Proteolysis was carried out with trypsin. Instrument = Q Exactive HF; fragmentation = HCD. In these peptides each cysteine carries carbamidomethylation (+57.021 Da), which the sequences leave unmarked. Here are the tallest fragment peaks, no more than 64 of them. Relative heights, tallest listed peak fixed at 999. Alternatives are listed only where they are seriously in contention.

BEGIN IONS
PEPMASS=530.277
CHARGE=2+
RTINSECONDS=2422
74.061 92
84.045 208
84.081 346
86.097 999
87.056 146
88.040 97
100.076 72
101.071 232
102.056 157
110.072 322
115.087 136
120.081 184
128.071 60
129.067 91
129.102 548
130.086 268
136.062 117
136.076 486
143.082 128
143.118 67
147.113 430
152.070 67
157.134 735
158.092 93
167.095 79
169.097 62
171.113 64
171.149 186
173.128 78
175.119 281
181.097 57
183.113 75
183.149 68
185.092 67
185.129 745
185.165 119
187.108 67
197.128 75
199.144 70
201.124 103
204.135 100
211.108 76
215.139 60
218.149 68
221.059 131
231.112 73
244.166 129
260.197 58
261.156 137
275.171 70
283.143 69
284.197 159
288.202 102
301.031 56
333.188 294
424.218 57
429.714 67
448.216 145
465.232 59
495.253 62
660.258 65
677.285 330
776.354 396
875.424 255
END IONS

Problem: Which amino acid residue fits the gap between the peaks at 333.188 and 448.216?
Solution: Measured gap 115.028 versus residue mass 115.027: a match to aspartate (D).

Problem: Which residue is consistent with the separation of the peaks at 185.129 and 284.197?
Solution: gap=99.068; residue=valine (V); residue mass=99.068

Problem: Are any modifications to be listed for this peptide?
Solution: None.

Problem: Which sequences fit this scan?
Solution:
  ALVVNDDGTR - 0.99

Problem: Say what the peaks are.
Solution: 86.097 -> Imm-L/I | 185.129 -> b2 | 157.134 -> a2 | 776.354 -> y7 | 677.285 -> y6 | 333.188 -> y3 | 175.119 -> y1 | 875.424 -> y8 | 284.197 -> b3 | 87.056 -> Imm-N | 448.216 -> y4 | 88.040 -> Imm-D | 158.092 -> y1-NH3 | 74.061 -> Imm-T | 660.258 -> y6-NH3